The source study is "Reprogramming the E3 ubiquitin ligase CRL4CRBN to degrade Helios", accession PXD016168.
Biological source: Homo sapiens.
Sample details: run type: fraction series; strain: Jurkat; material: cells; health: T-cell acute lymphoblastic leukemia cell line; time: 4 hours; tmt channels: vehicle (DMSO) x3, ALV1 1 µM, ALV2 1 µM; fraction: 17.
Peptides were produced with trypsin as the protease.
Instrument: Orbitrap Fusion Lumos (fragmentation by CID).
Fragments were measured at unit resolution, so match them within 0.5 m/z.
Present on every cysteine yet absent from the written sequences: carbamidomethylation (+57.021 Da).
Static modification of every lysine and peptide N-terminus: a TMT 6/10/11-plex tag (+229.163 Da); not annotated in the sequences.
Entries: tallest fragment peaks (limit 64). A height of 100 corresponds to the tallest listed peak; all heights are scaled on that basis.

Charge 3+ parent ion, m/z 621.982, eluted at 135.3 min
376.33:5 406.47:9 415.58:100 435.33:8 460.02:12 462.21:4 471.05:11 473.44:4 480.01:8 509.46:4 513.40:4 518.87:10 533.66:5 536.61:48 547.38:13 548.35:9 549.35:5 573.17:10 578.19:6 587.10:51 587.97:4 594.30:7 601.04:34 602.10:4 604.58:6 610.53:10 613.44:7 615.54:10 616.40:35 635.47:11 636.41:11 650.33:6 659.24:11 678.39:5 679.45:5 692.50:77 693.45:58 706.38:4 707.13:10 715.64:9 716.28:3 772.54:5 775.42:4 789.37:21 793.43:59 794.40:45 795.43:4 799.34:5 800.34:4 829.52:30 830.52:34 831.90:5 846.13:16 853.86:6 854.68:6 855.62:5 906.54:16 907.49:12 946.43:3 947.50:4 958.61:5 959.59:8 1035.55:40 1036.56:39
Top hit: GEMMDLQ(+0.98)HGSLFLR, probability 0.99
Mods: deamidation on Q7; Chemical formula: C78[13C]4H131N20[15N]O24S2; Monoisotopic mass: 1862.9222 Da; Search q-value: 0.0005; Protein: L-lactate dehydrogenase A chain (LDHA, P00338); Position in protein: 60-73; Precursor neutral mass: 1862.924 Da
Explained peaks:
406.47 → y7-H2O++
415.58 → y7++
435.33 → y3
471.05 → y8-H2O++
480.01 → y8++
536.61 → y9++
547.38 → b3
587.10 → b8++
615.54 → b9++
616.40 → precursor-H2O+++
635.47 → y5
659.24 → b10++ or y11++
678.39 → b4
692.50 → y6
715.64 → b11++
775.42 → b5-H2O
789.37 → y13++ or b12++
793.43 → b5
829.52 → y7
906.54 → b6
907.49 → b6 isotope
958.61 → y8
1035.55 → b7